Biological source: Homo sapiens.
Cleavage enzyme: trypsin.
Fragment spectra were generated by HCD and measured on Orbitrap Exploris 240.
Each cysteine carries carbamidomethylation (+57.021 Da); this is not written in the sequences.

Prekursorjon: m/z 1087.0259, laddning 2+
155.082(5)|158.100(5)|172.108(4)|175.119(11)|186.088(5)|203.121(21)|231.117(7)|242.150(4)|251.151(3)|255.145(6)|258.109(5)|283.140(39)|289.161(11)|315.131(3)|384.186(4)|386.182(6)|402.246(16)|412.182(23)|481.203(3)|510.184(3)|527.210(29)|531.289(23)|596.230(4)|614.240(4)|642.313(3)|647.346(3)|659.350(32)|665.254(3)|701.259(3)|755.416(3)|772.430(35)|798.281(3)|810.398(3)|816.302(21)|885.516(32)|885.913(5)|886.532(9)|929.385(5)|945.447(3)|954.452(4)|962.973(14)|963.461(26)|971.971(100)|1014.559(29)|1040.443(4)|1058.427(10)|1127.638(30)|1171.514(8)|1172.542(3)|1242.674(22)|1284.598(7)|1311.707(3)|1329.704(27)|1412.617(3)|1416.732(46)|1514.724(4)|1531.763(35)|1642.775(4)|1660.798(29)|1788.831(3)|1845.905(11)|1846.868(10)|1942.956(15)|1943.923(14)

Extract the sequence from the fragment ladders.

The precursor ion (m/z 1087.0259, charge 2+) has a neutral mass of 2172.037 Da.

Here is the y series, read from the C-terminus and starting from water plus a proton (19.018):
y1 175.119: +156.101 = R
y2 289.161: +114.042 = N
y3 402.246: +113.085 = L/I
y4 531.289: +129.043 = E
y5 659.350: +128.061 = Q
y6 772.430: +113.080 = L/I
y7 885.516: +113.086 = L/I
y8 1014.559: +129.043 = E
y9 1127.638: +113.079 = L/I
y10 1242.674: +115.036 = D
y11 1329.704: +87.030 = S
y12 1416.732: +87.028 = S
y13 1531.763: +115.031 = D
y14 1660.798: +129.035 = E
End of the y ladder to MH+: 512.25 = a gap of unknown composition

b series, N-terminal residue first, counted from a proton (1.007):
b2 231.117: +230.110 = a mass that would fit E + T, or M + V
b(n) 1514.724: +1283.607 = a gap of unknown composition
b(n) 1642.775: +128.051 = Q

Across the two ladders, b 231.117 to the complement of y 1660.798: 282.14 = a gap of unknown composition

Together the steps give (230.110 Da)(282.14 Da)EDSSDLELLQELNR, with each open stretch written as its mass. Any L could be I.

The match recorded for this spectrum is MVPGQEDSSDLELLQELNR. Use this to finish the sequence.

The gap of 230.110 is MV, calculated 230.109.
The gap of 282.14 is PGQ, calculated 282.133.
Peptide mass: 2172.037 Da (calculated).

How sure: almost certain, 99%
Ion assignments:
155.082	internal PG
175.119	y1
186.088	internal GQ
203.121	a2
231.117	b2
242.150	internal LQ
258.109	internal QE
283.140	internal PGQ
289.161	y2
315.131	internal GQE
402.246	y3
412.182	internal PGQE
527.210	internal PGQED
531.289	y4
614.240	internal PGQEDS
642.313	y5-NH3
659.350	y5
755.416	y6-NH3
772.430	y6
885.516	y7
885.913	y15-H2O++
962.973	y17-H2O++
963.461	y17-NH3++
971.971	y17++
1014.559	y8
1127.638	y9
1242.674	y10
1311.707	y11-H2O
1329.704	y11
1416.732	y12
1514.724	b14
1531.763	y13
1642.775	b15
1660.798	y14
1788.831	y15
1845.905	y16
1942.956	y17